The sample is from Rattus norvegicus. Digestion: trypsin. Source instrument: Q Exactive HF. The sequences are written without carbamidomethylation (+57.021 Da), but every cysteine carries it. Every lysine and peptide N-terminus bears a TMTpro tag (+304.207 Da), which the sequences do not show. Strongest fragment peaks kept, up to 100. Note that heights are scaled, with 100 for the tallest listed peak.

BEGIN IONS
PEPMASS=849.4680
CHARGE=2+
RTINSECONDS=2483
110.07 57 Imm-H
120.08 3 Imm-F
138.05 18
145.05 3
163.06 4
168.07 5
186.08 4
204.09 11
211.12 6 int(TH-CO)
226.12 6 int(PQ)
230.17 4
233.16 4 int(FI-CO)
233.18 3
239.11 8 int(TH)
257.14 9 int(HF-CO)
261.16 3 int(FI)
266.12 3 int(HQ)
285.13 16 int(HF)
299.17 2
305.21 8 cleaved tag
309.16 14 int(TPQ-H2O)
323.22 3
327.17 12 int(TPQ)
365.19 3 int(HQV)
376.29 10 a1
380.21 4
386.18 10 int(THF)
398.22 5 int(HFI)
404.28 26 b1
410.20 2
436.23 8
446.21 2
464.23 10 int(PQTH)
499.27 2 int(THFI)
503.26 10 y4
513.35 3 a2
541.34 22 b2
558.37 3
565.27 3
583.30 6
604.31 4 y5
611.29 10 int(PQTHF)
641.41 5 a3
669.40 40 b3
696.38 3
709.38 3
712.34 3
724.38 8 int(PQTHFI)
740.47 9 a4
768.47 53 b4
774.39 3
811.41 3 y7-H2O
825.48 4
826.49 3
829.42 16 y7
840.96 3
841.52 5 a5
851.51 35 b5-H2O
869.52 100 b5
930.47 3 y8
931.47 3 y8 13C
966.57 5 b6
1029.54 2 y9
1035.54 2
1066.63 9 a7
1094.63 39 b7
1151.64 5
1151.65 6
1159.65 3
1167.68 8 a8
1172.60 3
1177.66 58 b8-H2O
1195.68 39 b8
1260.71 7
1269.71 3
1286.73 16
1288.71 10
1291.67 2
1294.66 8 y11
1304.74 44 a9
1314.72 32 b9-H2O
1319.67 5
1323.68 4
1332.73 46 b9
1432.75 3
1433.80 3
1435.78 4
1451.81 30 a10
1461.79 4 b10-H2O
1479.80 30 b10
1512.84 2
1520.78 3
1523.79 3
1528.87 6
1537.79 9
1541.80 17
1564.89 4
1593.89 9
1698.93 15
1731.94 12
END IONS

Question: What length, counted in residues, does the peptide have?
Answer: The peptide has 12 residues.

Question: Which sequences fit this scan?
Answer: VHQVTPQTHFIS 0.99

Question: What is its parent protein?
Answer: PITH domain-containing protein 1 (Pithd1, A0A8I6AJ04), residues 243 to 254 (other genes whose proteins hold it: 1).

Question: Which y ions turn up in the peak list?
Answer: y4, y5, y7, y8, y9 and y11.

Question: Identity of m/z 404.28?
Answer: It is b1 at m/z 404.28: the first residue (V), charge 1+.